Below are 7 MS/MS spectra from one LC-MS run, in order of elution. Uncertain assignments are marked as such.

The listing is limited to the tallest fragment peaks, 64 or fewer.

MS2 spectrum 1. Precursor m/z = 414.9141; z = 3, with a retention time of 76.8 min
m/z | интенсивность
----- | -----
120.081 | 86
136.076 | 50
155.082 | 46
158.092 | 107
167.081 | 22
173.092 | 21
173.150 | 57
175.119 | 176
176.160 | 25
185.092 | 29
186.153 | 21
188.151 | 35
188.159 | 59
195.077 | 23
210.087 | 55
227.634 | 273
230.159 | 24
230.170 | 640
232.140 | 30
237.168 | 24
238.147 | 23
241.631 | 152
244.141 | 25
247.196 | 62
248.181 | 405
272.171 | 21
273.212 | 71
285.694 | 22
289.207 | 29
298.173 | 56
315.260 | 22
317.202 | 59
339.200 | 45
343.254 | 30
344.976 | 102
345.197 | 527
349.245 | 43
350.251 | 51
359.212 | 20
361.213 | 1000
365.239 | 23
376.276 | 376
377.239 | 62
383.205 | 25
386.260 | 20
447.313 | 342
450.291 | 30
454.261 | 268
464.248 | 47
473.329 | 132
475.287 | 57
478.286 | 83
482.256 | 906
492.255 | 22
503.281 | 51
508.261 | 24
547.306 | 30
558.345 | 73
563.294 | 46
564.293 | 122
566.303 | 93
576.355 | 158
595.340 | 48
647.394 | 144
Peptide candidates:
* (tmt)-DHLAEAK(tmt) at M+1, probability 99%
Peak annotations: {"376.276": "y1", "447.313": "y2", "576.355": "y3", "647.394": "y4", "345.197": "b1", "482.256": "b2", "241.631": "b2++", "595.340": "b3", "298.173": "b3++", "558.345": "y3-H2O", "464.248": "b2-H2O", "317.202": "a1", "454.261": "a2", "230.170": "tag ion"}

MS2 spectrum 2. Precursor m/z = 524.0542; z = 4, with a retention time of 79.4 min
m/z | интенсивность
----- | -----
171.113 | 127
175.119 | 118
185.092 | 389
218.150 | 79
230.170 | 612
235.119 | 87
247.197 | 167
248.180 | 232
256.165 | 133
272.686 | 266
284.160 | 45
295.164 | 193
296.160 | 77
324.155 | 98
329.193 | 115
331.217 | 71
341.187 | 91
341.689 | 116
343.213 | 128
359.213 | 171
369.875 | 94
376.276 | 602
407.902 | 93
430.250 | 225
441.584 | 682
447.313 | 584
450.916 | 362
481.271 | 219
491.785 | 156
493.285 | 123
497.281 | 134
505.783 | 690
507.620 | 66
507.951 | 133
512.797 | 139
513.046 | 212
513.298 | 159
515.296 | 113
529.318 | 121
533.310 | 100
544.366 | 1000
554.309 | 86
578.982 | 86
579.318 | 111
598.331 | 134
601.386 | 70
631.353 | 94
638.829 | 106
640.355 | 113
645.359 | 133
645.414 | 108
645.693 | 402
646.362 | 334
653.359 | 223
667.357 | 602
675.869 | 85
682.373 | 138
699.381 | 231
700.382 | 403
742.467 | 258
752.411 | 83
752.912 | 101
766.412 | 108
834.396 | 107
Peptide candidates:
* (tmt)-EAVREGRPPEPTPAK(tmt) at M+1, probability 99%
Peak annotations: {"376.276": "y1", "447.313": "y2", "544.366": "y3", "272.686": "y3++", "645.414": "y4", "742.467": "y5", "533.310": "y8++", "359.213": "b1", "430.250": "b2", "529.318": "b3", "343.213": "b4++", "407.902": "b9+++", "675.869": "b10++", "450.916": "b10+++", "631.353": "y10-NH3++", "505.783": "b7-NH3++", "554.309": "b8-NH3++", "667.357": "b10-NH3++", "766.412": "b12-NH3++", "331.217": "a1", "171.113": "internal-AV", "296.160": "internal-PTP", "324.155": "internal-PPE", "230.170": "tag ion"}

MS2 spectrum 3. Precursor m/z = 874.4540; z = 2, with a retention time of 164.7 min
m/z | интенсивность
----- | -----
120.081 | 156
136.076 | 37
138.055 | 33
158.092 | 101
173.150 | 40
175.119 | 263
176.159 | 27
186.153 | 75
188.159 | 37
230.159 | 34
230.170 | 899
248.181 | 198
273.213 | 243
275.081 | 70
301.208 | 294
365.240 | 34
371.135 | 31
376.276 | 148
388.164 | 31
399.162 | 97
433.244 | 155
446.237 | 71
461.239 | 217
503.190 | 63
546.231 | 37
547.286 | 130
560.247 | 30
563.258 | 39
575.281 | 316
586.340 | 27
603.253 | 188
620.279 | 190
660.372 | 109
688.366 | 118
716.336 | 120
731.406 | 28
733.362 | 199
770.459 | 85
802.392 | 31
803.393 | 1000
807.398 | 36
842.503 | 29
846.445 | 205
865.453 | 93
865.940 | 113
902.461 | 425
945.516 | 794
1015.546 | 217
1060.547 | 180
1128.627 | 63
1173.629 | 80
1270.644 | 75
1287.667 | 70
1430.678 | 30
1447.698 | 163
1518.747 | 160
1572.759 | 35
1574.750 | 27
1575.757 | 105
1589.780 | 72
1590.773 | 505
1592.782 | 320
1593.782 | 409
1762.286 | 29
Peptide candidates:
* (tmt)-AC(cam)NLDVILGFD(-h2o)GSR, probability 50%
* (tmt)-AC(cam)NLDVILGFDGS(-h2o)R, probability 40%
Peak annotations for the first candidate: {"175.119": "y1", "563.258": "y5", "620.279": "y6", "733.362": "y7", "846.445": "y8", "945.516": "y9", "1060.547": "y10", "1173.629": "y11", "1287.667": "y12", "1447.698": "y13", "301.208": "b1", "461.239": "b2", "575.281": "b3", "688.366": "b4", "803.393": "b5", "902.461": "b6", "1015.546": "b7", "1128.627": "b8", "158.092": "y1-NH3", "399.162": "y4-NH3", "546.231": "y5-NH3", "603.253": "y6-NH3", "716.336": "y7-NH3", "1270.644": "y12-NH3", "1430.678": "y13-NH3", "273.213": "a1", "433.244": "a2", "547.286": "a3", "660.372": "a4", "865.453": "p-H2O++", "865.940": "p-NH3++", "275.081": "internal-C(cam)N", "388.164": "internal-C(cam)NL", "503.190": "internal-C(cam)NLD", "120.081": "Imm-F", "230.170": "tag ion"}

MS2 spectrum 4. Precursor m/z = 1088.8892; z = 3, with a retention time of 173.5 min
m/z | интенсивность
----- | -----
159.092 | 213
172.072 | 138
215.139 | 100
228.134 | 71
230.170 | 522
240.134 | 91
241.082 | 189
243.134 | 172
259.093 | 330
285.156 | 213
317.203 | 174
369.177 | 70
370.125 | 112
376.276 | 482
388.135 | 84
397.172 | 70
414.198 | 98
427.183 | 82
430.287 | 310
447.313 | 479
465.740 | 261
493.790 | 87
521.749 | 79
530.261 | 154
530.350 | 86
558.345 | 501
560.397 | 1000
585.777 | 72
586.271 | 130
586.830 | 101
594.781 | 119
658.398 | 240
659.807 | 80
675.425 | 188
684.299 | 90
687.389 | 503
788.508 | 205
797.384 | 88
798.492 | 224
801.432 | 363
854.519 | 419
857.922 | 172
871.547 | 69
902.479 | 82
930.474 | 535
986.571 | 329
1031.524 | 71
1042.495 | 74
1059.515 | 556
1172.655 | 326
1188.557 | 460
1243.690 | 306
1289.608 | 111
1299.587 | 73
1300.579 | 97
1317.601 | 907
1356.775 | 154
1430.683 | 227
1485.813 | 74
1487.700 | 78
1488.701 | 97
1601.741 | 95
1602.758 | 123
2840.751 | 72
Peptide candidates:
* (tmt)-SLQENEEEEIGNLELAWDM(ox)LDLAK(tmt) at M+1, probability 95%
Peak annotations: {"376.276": "y1", "447.313": "y2", "560.397": "y3", "675.425": "y4", "788.508": "y5", "317.203": "b1", "430.287": "b2", "558.345": "b3", "687.389": "b4", "801.432": "b5", "930.474": "b6", "1059.515": "b7", "1188.557": "b8", "1317.601": "b9", "1430.683": "b10", "1487.700": "b11", "1601.741": "b12", "658.398": "y4-NH3", "871.547": "y6-CH4SO", "986.571": "y7-CH4SO", "1172.655": "y8-CH4SO", "1243.690": "y9-CH4SO", "1356.775": "y10-CH4SO", "1485.813": "y11-CH4SO", "1042.495": "b7-NH3", "1299.587": "b9-H2O", "1300.579": "b9-NH3", "530.350": "a3", "902.479": "a6", "1031.524": "a7", "1289.608": "a9", "172.072": "internal-GN", "215.139": "internal-EI-CO", "228.134": "internal-NL", "241.082": "internal-EE-H2O", "243.134": "internal-EI", "259.093": "internal-EE", "285.156": "internal-IGN", "370.125": "internal-EEE-H2O", "388.135": "internal-EEE", "414.198": "internal-EIGN", "159.092": "Imm-W", "230.170": "tag ion", "1488.701": "b11 M+1", "1602.758": "b12 M+1"}

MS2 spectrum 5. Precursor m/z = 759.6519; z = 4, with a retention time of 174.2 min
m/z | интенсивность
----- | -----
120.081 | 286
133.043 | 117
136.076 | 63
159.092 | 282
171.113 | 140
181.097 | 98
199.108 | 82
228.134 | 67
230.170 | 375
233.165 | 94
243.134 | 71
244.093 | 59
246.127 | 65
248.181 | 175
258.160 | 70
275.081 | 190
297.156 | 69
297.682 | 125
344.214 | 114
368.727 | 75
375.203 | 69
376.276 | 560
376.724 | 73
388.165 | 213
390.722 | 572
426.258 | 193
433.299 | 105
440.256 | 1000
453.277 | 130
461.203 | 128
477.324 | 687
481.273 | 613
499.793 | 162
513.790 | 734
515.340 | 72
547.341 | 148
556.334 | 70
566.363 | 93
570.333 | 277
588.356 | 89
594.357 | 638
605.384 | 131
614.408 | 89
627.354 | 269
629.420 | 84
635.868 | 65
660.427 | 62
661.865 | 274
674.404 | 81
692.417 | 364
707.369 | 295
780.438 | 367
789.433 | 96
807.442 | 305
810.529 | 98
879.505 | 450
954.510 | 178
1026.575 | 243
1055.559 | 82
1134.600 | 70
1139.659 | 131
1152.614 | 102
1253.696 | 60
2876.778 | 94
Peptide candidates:
* (tmt)-NHIWVFINC(cam)LIENPTFDSQTK(tmt) at M+1, probability 95%
Peak annotations: {"376.276": "y1", "477.324": "y2", "605.384": "y3", "692.417": "y4", "807.442": "y5", "954.510": "y6", "1055.559": "y7", "1152.614": "y8", "344.214": "b1", "481.273": "b2", "594.357": "b3", "297.682": "b3++", "780.438": "b4", "390.722": "b4++", "879.505": "b5", "440.256": "b5++", "1026.575": "b6", "513.790": "b6++", "1139.659": "b7", "570.333": "b7++", "1253.696": "b8", "627.354": "b8++", "707.369": "b9++", "588.356": "y3-NH3", "674.404": "y4-H2O", "789.433": "y5-H2O", "1134.600": "y8-H2O", "453.277": "a2", "566.363": "a3", "171.113": "internal-PT-CO", "181.097": "internal-PT-H2O", "199.108": "internal-PT", "228.134": "internal-IN", "243.134": "internal-IE", "244.093": "internal-EN", "275.081": "internal-NC(cam)", "375.203": "internal-FIN", "388.165": "internal-INC(cam)", "461.203": "internal-PTFD", "120.081": "Imm-F", "133.043": "Imm-C(cam)", "159.092": "Imm-W", "230.170": "tag ion"}

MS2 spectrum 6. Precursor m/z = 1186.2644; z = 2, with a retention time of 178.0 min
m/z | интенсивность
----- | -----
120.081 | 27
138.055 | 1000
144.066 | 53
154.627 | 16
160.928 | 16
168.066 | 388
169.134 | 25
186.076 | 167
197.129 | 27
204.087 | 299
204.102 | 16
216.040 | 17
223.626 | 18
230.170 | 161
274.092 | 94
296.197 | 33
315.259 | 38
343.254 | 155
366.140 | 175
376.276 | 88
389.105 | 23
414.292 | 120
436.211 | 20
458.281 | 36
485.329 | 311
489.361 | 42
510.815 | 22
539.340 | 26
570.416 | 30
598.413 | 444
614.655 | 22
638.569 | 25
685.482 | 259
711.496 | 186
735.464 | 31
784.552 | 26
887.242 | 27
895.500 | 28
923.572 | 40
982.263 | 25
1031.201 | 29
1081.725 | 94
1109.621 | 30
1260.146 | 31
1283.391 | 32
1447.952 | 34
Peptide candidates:
* (tmt)-LAAIIPDPVVAPSIVPVLK(tmt) at M+1, probability 99%
Peak annotations: {"376.276": "y1", "489.361": "y2", "685.482": "y4", "784.552": "y5", "1081.725": "y8", "1447.952": "y12", "343.254": "b1", "414.292": "b2", "485.329": "b3", "598.413": "b4", "711.496": "b5", "923.572": "b7", "570.416": "y3-H2O", "315.259": "a1", "296.197": "internal-PVV", "230.170": "tag ion"}

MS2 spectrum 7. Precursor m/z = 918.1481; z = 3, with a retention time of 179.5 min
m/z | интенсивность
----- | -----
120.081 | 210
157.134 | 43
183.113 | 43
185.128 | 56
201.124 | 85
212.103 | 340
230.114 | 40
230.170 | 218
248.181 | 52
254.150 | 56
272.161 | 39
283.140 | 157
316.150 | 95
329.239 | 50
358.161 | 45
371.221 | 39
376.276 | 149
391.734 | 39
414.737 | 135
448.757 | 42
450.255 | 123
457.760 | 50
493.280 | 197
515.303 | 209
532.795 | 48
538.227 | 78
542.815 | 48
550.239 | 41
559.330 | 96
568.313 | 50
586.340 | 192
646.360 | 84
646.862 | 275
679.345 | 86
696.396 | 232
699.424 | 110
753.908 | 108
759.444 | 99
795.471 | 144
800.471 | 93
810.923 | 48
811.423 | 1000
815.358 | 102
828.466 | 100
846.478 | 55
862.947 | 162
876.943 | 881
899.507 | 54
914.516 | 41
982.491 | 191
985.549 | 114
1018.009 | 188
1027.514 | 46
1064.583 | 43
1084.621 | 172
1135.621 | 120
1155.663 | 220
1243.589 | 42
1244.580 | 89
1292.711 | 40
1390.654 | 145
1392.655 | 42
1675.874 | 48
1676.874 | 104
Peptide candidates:
* (tmt)-VADALTNAVAHVDDMPNALSALSDL, probability 90%
Peak annotations: {"329.239": "b1", "515.303": "b3", "586.340": "b4", "699.424": "b5", "800.471": "b6", "914.516": "b7", "985.549": "b8", "1084.621": "b9", "1155.663": "b10", "1292.711": "b11", "646.862": "b11++", "696.396": "b12++", "753.908": "b13++", "811.423": "b14++", "876.943": "b15++", "982.491": "b17++", "1018.009": "b18++", "316.150": "y3-H2O", "157.134": "internal-AL-CO", "183.113": "internal-LS-H2O", "185.128": "internal-AL", "201.124": "internal-LS", "212.103": "internal-PN", "254.150": "internal-ALS-H2O", "272.161": "internal-ALS", "283.140": "internal-PNA", "230.170": "tag ion"}

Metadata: The sample material stems from Homo sapiens. Sample conditions: material: lung tissue; clinical group: never-smoker lung adenocarcinoma without EGFR or ALK alteration; extract: tryptic peptides, high-pH reversed-phase fraction, global proteome; fraction: 3. Digestion: trypsin. Instrument: Q Exactive; fragmentation: HCD.